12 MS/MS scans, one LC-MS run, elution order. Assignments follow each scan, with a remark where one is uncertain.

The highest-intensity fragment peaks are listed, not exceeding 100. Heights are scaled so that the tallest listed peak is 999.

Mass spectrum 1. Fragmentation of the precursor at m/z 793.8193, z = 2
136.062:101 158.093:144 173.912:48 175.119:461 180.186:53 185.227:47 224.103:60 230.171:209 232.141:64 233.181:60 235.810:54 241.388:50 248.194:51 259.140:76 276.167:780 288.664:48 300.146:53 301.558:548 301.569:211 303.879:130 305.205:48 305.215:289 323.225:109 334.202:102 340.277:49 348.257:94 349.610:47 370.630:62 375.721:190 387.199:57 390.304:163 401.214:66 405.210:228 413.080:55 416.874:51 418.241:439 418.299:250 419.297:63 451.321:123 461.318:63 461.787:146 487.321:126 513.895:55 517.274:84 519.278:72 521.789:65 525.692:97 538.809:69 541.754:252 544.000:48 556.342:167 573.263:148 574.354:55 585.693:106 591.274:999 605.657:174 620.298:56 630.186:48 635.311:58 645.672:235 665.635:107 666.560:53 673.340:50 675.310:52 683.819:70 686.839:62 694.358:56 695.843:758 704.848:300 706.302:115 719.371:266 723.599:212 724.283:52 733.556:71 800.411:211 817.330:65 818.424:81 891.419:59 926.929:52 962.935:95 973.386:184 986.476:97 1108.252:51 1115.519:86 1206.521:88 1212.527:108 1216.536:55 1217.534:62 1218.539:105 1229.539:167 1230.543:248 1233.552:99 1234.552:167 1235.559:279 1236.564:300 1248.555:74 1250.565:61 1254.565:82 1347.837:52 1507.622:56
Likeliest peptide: [TMTpro]-IS[Phospho]S[Phospho]EDGEETR
Match confidence: 99%
PTMs: a TMTpro tag on the N-terminus, phosphorylation on S2 and phosphorylation on S3 | Precursor error: +0.4 ppm | Cleavages seen: 6 of 9 | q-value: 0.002
Peak identities:
158.093	y1-NH3
175.119	y1
259.140	y2-NH3
276.167	y2
305.215	whole tag
387.199	y3-H2O
390.304	a1
405.210	y3
418.299	b1
487.321	b2-H3PO4
573.263	y5-H2O
591.274	y5
706.302	y6
817.330	y7-H2O

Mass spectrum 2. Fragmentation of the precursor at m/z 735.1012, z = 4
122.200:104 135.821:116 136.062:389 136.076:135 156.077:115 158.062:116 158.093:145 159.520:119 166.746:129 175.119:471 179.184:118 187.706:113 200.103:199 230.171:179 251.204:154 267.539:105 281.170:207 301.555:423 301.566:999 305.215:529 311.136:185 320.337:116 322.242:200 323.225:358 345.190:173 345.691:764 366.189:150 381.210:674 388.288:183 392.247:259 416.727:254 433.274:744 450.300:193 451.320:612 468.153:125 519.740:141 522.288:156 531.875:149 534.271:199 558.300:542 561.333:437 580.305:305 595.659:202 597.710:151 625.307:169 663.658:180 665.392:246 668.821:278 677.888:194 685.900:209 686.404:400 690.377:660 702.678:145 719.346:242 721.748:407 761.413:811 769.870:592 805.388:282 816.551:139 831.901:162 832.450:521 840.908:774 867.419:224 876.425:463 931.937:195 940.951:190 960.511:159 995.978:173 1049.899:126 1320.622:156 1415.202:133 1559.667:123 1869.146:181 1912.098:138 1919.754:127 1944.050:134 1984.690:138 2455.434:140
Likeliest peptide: [TMTpro]-QQEAAQQAAATTAS[Phospho]EHSREPSAAGR
Match confidence: 85%
Next best: [TMTpro]-QQEAAQQAAATT[Phospho]ASEHSREPSAAGR - 5%; [TMTpro]-QQEAAQQAAATTASEHS[Phospho]REPSAAGR - 5%
PTMs: a TMTpro tag on the N-terminus and phosphorylation on S14 | Precursor error: +2.0 ppm | Cleavages seen: 9 of 24
Peak identities under the best match:
158.093	y1-NH3
175.119	y1
200.103	int AAG
305.215	whole tag
433.274	b1
534.271	y10(2+)
558.300	y6
561.333	b2
668.821	y13-H3PO4(2+)
690.377	b3
719.346	y14-H3PO4(2+)
761.413	b4
769.870	y15-H3PO4(2+)
805.388	y16-H3PO4(2+)
832.450	b5
840.908	y17-H3PO4(2+)
876.425	y18-H3PO4(2+)
960.511	b6

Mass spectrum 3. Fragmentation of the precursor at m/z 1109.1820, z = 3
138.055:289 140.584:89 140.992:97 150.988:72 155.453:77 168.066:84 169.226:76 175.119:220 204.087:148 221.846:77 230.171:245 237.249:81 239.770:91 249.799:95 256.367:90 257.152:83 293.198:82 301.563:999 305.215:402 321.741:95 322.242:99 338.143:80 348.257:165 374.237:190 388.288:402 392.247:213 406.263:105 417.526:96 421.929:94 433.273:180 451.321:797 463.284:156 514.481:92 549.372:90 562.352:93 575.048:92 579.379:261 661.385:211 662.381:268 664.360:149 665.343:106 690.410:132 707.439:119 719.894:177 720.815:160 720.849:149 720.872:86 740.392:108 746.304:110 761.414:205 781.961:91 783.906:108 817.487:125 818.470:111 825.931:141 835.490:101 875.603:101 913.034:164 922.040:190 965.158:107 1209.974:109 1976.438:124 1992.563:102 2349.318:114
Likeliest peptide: [TMTpro]-SASNGSK[TMTpro]T[Phospho]DT[Phospho]EEEEEQQQQK[TMTpro]
Match confidence: 50%
Next best: [TMTpro]-SASNGS[Phospho]K[TMTpro]TDT[Phospho]EEEEEQQQQK[TMTpro] - 35%
Peak identities under the best match:
305.215	whole tag
392.247	b1
451.321	y1
463.284	b2
562.352	y2-NH3
579.379	y2
662.381	b8-H3PO4(2+)
664.360	b4
690.410	y3-NH3
707.439	y3
719.894	b9-H3PO4(2+)
817.487	y4-H2O
818.470	y4-NH3
835.490	y4

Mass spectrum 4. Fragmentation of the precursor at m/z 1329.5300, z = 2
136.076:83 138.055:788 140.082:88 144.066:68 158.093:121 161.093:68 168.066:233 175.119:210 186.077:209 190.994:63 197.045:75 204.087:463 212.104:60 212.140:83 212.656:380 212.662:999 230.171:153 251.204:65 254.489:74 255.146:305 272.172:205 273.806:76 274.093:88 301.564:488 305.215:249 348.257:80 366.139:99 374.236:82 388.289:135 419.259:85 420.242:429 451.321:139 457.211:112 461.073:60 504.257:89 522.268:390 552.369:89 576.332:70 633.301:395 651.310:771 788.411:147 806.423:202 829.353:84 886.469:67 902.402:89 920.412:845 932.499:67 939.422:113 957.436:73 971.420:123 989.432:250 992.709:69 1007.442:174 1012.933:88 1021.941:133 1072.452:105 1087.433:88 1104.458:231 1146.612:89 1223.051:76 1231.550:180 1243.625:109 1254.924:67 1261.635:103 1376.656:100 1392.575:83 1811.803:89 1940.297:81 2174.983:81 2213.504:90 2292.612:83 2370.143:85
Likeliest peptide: [TMTpro]-DVGTEPRS[Phospho]DDDS[Phospho]PGDESYPR
Match confidence: 98%
PTMs: a TMTpro tag on the N-terminus, phosphorylation on S8 and phosphorylation on S12 | Precursor error: -1.4 ppm | Cleavages seen: 8 of 19
Peak identities:
136.076	imm. Y
158.093	y1-NH3
175.119	y1
255.146	y2-NH3
272.172	y2
305.215	whole tag
420.242	b1
504.257	y4-H2O
522.268	y4
576.332	b3
633.301	y5-H2O
651.310	y5
788.411	b5-H2O
806.423	b5
902.402	y8-H2O
920.412	y8
989.432	y9-H3PO4
1104.458	y10-H3PO4
1243.625	b9-H3PO4

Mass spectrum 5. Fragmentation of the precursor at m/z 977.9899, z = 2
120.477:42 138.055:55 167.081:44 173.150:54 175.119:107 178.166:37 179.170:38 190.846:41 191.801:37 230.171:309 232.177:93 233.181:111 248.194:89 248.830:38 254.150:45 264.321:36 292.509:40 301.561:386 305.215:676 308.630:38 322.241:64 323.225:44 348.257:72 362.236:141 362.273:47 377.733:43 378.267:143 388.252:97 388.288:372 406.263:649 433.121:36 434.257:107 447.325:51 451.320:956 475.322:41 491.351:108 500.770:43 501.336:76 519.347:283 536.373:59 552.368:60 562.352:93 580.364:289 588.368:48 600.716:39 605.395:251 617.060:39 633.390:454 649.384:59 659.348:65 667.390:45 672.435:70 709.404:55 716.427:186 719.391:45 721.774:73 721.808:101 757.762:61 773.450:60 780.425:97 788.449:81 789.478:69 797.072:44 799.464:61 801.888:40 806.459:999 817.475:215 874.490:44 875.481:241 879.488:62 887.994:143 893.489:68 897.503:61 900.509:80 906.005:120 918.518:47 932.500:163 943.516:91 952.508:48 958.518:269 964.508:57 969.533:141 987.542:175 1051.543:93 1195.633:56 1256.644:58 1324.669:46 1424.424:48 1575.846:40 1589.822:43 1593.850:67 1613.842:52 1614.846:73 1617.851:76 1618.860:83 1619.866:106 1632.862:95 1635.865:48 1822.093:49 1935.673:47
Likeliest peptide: [TMTpro]-TLNM[Oxidation]T[Phospho]TSPEEK[TMTpro]
Match confidence: 45%
Next best: [TMTpro]-TLNM[Oxidation]TTS[Phospho]PEEK[TMTpro] - 30%; [TMTpro]-TLNM[Oxidation]TT[Phospho]SPEEK[TMTpro] - 25%
Peak identities under the best match:
305.215	whole tag
378.267	a1
406.263	b1
451.320	y1
491.351	a2
501.336	b2-H2O
519.347	b2
562.352	y2-H2O
580.364	y2
605.395	a3
633.390	b3
709.404	y3
716.427	b4-CH4SO
780.425	b4
788.449	y4-H2O
806.459	y4
875.481	y5-H2O
893.489	y5
964.508	b6-H3PO4
1051.543	b7-H3PO4

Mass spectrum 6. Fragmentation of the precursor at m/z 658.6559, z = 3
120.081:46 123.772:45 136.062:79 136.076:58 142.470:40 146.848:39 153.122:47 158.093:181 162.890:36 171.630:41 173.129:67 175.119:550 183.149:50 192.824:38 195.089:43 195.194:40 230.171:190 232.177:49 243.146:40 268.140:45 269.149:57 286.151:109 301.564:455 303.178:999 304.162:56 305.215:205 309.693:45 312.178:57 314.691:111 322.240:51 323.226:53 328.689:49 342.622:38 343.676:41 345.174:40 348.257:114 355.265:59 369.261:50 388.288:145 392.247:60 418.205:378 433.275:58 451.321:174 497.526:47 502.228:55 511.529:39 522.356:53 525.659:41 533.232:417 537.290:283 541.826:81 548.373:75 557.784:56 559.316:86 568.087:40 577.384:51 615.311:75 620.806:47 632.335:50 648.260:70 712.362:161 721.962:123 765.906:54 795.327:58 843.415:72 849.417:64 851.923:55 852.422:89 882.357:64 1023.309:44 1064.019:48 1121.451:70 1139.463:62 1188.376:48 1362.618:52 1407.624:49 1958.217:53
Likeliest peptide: [TMTpro]-K[TMTpro]SST[Phospho]SFDDDAGR
Match confidence: 45%
Next best: [TMTpro]-K[TMTpro]SS[Phospho]TSFDDDAGR - 35%; [TMTpro]-K[TMTpro]S[Phospho]STSFDDDAGR - 15%
Peak identities under the best match:
120.081	imm. F
158.093	y1-NH3
175.119	y1
286.151	y3-NH3
303.178	y3
305.215	whole tag
369.261	b1(2+)
418.205	y4
533.232	y5
648.260	y6
712.362	b7-H2O(2+)
795.327	y7
882.357	y8
1139.463	y11-H3PO4

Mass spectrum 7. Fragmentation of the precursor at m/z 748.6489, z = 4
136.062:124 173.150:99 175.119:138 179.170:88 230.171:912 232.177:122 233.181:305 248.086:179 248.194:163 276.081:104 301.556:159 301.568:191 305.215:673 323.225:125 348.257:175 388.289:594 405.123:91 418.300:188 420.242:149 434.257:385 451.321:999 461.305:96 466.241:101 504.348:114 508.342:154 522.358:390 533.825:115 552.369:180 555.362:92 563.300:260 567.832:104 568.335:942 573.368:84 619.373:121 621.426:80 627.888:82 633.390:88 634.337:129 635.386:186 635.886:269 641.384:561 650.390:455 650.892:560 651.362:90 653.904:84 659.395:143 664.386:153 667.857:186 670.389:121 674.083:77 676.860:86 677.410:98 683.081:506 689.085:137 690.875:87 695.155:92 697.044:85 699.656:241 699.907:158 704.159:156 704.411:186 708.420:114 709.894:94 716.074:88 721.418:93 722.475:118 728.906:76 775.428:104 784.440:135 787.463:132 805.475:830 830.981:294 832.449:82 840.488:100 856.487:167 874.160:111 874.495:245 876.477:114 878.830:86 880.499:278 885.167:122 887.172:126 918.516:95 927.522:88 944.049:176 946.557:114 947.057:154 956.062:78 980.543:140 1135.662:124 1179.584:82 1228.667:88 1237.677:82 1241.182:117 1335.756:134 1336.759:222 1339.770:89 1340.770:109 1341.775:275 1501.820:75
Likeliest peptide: [TMTpro]-EEAK[TMTpro]S[Phospho]PGEAK[TMTpro]S[Phospho]PGEAK[TMTpro]
Match confidence: 99%
PTMs: a TMTpro tag on the N-terminus, a TMTpro tag on K4, phosphorylation on S5, a TMTpro tag on K10, phosphorylation on S11 and a TMTpro tag on K16 | Precursor error: +5.2 ppm | Cleavages seen: 8 of 15 | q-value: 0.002
Peak identities:
305.215	whole tag
434.257	b1
451.321	y1
504.348	y2-H2O
522.358	y2
533.825	b4(2+)
563.300	b2
568.335	b5-H3PO4(2+)
633.390	y3-H2O
634.337	b3
653.904	y7-H3PO4(2+)
708.420	y4
709.894	b8-H3PO4(2+)
787.463	y5-H2O
805.475	y5
830.981	y11-H3PO4(2+)
874.495	y6-H3PO4
1135.662	b5-H3PO4

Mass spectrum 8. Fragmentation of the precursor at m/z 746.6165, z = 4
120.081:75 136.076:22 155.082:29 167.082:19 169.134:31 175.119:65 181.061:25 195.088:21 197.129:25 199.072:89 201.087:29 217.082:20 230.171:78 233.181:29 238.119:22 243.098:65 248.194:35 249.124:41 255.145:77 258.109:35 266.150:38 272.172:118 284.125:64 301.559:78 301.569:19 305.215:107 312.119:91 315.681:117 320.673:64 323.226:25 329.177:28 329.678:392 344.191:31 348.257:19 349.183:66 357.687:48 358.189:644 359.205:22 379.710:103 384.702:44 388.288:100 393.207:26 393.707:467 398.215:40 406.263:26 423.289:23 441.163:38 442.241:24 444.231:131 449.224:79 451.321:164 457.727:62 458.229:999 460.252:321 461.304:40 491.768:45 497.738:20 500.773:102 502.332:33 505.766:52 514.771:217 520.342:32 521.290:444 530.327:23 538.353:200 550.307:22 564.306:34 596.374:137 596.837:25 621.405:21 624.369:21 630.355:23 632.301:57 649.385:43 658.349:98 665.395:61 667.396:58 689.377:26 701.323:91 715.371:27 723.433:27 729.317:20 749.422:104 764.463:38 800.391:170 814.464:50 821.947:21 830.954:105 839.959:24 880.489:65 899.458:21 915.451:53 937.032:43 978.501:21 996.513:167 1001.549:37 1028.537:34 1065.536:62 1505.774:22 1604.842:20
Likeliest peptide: [TMTpro]-TDHGAEIVYK[TMTpro]S[Phospho]PVVS[Phospho]GDTSPR
Match confidence: 80%
Next best: [TMTpro]-TDHGAEIVY[Phospho]K[TMTpro]SPVVS[Phospho]GDTSPR - 20%
Peak identities under the best match:
136.076	imm. Y
169.134	int PV-CO
175.119	y1
195.088	int HG
197.129	int PV
199.072	int DT-H2O
201.087	int AE
217.082	int DT
255.145	y2-NH3
258.109	int GAE
272.172	y2
305.215	whole tag
320.673	b3-H2O(2+)
329.678	b3(2+)
349.183	b4-H2O(2+)
358.189	b4(2+)
359.205	y3
384.702	b5-H2O(2+)
393.707	b5(2+)
406.263	b1
442.241	y4-H2O
449.224	b6-H2O(2+)
458.229	b6(2+)
460.252	y4
505.766	b7-H2O(2+)
514.771	b7(2+)
521.290	b2
564.306	b8(2+)
596.374	int YK[TMTpro]
630.355	a3
632.301	y6
658.349	b3
701.323	y7-H3PO4
715.371	b4
800.391	y8-H3PO4
899.458	y9-H3PO4
915.451	b6
996.513	y10-H3PO4
1028.537	b7

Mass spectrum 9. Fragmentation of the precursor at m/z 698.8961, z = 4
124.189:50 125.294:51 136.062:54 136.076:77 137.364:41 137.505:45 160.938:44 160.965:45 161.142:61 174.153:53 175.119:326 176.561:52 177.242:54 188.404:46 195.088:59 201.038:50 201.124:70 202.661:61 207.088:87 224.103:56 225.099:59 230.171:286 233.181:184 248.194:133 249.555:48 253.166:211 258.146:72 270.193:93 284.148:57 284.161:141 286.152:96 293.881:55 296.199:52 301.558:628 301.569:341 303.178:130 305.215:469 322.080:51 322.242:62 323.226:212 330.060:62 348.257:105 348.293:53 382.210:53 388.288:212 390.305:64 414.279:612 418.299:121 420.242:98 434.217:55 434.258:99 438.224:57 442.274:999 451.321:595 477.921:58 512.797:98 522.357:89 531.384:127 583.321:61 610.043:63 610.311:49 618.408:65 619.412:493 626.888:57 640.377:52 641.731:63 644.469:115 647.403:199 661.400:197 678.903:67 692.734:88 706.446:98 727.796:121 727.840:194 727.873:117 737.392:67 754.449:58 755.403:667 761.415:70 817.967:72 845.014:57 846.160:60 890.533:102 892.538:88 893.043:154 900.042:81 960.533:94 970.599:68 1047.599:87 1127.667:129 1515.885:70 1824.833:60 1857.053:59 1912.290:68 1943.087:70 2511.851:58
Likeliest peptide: [TMTpro]-HPTDIRPPEQVK[TMTpro]S[Phospho]PAK[TMTpro]
Match confidence: 90%
PTMs: a TMTpro tag on the N-terminus, a TMTpro tag on K12, phosphorylation on S13 and a TMTpro tag on K16 | Precursor error: -0.5 ppm | Cleavages seen: 7 of 15
Peak identities:
253.166	y2-NH3(2+)
305.215	whole tag
414.279	a1
442.274	b1
451.321	y1
512.797	b6(2+)
522.357	y2
583.321	int PTDIR
619.412	y3
640.377	b3
737.392	b4-H2O
755.403	b4
970.599	y12-H3PO4(2+)

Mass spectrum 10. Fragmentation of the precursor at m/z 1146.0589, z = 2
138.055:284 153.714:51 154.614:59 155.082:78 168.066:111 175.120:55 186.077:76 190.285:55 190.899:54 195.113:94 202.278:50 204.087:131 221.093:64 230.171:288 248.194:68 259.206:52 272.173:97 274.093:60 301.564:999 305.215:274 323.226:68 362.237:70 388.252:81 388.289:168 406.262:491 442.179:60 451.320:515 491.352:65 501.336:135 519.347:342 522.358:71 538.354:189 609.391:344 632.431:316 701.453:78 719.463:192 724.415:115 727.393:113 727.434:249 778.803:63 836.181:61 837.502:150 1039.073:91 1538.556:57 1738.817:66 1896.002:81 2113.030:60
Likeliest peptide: [TMTpro]-TLLST[Phospho]SGGS[Phospho]ADIDASK[TMTpro]
Match confidence: 35%
Next best: [TMTpro]-TLLST[Phospho]S[Phospho]GGSADIDASK[TMTpro] - 35%; [TMTpro]-TLLSTS[Phospho]GGS[Phospho]ADIDASK[TMTpro] - 25%
Peak identities under the best match:
305.215	whole tag
406.262	b1
451.320	y1
491.352	a2
501.336	b2-H2O
519.347	b2
538.354	y2
609.391	y3
632.431	b3
701.453	b4-H2O
719.463	b4
724.415	y4
837.502	y5

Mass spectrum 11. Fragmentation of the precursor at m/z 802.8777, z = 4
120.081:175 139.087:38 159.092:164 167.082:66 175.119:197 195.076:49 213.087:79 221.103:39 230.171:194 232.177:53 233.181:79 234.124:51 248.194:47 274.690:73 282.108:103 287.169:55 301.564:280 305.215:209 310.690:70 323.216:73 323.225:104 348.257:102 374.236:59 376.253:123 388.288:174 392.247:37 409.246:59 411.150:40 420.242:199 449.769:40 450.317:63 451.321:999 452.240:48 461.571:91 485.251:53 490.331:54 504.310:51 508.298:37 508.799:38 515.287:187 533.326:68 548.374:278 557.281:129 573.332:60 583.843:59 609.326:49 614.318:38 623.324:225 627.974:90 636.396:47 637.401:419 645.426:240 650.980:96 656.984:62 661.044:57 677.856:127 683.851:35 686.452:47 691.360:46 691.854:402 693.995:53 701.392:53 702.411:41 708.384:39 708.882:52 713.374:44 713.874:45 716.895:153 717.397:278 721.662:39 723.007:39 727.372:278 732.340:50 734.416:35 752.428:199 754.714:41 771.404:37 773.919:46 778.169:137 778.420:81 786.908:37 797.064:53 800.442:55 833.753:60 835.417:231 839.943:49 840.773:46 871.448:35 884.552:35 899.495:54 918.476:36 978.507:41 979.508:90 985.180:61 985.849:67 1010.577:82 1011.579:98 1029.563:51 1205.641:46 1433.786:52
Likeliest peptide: [TMTpro]-DLQRPDSEHAFS[Phospho]PDSENFDWK[TMTpro]
Match confidence: 98%
PTMs: a TMTpro tag on the N-terminus, phosphorylation on S12 and a TMTpro tag on K21 | Precursor error: +0.7 ppm | Cleavages seen: 11 of 20 | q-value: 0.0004
Peak identities:
120.081	imm. F
159.092	imm. W
305.215	whole tag
310.690	y2-NH3(2+)
392.247	a1
409.246	b4(2+)
420.242	b1
451.321	y1
461.571	b9(3+)
485.251	b10(3+)
515.287	b6(2+)
533.326	b2
614.318	b8-H2O(2+)
623.324	b8(2+)
637.401	y2
691.854	b9(2+)
727.372	b10(2+)
734.416	y3-H2O
752.428	y3
835.417	b12-H3PO4(2+)
899.495	y4
1029.563	b6

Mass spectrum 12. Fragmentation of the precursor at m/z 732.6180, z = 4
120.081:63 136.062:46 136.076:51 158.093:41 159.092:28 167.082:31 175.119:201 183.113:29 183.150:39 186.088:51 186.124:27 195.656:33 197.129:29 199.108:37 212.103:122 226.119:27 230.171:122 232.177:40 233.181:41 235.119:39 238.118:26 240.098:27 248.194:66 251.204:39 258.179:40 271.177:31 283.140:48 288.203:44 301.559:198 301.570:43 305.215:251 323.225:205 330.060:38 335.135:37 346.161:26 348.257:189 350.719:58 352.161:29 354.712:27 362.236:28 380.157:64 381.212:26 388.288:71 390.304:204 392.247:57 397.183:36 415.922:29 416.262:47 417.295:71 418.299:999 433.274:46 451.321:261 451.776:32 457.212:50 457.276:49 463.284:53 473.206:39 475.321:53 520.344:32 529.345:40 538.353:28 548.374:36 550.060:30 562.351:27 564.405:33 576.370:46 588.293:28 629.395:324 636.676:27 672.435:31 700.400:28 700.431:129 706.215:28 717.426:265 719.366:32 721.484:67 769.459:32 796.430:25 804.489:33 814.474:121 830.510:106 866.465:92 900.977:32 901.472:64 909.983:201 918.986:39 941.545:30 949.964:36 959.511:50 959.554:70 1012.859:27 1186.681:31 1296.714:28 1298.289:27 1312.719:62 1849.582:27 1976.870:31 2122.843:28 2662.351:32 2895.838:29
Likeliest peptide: [TMTpro]-IPNANVS[Phospho]GSHRGS[Phospho]VQELSTIQIR
Match confidence: 50%
Next best: [TMTpro]-IPNANVSGS[Phospho]HRGS[Phospho]VQELSTIQIR - 45%
Peak identities under the best match:
158.093	y1-NH3
175.119	y1
271.177	y2-NH3
283.140	int PNA
288.203	y2
305.215	whole tag
390.304	a1
397.183	int PNAN
416.262	y3
418.299	b1
529.345	y4
629.395	b3
672.435	a4
700.400	y6-NH3
700.431	b4
717.426	y6
814.474	b5
830.510	y7
941.545	y8-H2O
959.554	y8
1186.681	y10
1312.719	y12-H3PO4

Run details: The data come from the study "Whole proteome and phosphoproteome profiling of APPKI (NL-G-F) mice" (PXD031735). The sample is from Mus musculus. Proteolysis: trypsin. For these measurements the instrument was Q Exactive HF and fragmentation was done by HCD.